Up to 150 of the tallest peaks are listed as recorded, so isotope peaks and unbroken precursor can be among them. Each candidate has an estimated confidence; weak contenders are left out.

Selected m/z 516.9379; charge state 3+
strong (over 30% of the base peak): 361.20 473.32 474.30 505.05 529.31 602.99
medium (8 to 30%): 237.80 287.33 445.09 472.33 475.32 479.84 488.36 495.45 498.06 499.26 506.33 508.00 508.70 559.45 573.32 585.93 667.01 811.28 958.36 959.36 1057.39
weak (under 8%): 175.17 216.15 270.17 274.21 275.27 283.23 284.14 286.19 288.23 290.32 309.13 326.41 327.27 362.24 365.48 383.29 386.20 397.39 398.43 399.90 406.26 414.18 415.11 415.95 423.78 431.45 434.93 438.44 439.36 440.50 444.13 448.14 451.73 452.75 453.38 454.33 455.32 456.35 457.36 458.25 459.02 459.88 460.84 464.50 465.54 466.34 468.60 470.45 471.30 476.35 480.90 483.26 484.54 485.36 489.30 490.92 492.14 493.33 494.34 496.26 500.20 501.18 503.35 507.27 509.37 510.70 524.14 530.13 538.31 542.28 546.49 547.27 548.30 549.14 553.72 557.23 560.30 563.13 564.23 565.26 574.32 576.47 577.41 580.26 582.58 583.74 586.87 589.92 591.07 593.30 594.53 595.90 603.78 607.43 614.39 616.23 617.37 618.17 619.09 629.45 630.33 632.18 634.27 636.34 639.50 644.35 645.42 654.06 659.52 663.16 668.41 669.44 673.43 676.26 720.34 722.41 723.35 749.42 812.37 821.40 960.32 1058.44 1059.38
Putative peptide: ESQSKPGDFVLSVR, 99%
Modifications: none
Calculated mass: 1547.7944 Da
Precursor mass error: -1.6 ppm
Explained intensity: 46%
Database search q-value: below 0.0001
Measured neutral mass: 1547.792 Da
Residues the ladder does not order: E1-S2, P6-D8
Fragment assignments:
175.17 y(1)
237.80 y(4)^2
274.21 y(2)
287.33 y(5)^2
361.20 y(3)
362.24 y(3) M+1
445.09 y(12)^3
474.30 y(4)
475.32 y(4) M+1
479.84 b(9)-H2O^2
495.45 y(9)^2
529.31 b(10)-H2O^2
559.45 y(10)^2
573.32 y(5)
574.32 y(5) M+1
585.93 b(11)-H2O^2
602.99 y(11)^2
667.01 y(12)^2
720.34 y(6)
811.28 b(8)-H2O
812.37 b(8)-H2O M+1
958.36 b(9)-H2O
959.36 b(9)-H2O M+1
1057.39 b(10)-H2O
1058.44 b(10)-H2O M+1

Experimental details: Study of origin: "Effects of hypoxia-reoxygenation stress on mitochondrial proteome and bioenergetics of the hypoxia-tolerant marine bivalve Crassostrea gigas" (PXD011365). The sample analysed here came from Magallana gigas. Recorded for this sample: material: gill mitochondria; extract: phosphoprotein-enriched mitochondrial proteins. Enzyme: trypsin. Fragments were measured at unit resolution, so match them within 0.5 m/z.